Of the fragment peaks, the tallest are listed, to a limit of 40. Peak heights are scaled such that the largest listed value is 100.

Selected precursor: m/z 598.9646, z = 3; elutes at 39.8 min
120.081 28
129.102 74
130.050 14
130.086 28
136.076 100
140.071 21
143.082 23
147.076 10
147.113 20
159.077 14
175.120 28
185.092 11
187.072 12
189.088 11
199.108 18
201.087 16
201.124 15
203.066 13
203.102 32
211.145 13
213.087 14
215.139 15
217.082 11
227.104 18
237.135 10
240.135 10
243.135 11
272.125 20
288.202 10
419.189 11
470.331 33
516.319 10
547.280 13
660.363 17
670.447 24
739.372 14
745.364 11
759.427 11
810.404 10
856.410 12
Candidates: {"AAELAYGSDSAVLKEDR": 0.45, "AAELAYGSDSAVIKEDR": 0.40}
Precursor neutral mass: 1793.872 Da
Peak labels (first sequence): 136.076 imm. Y; 143.082 b2; 175.120 y1; 272.125 b3; 419.189 y3; 547.280 y4; 660.363 y5; 745.364 b8-H2O; 759.427 y6

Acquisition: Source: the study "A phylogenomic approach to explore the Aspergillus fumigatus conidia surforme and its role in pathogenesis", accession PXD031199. Sample details: material: conidial surface peptides (trypsin shaving); medium: potato dextrose agar. The enzyme used for digestion was trypsin. Recorded on Q Exactive HF.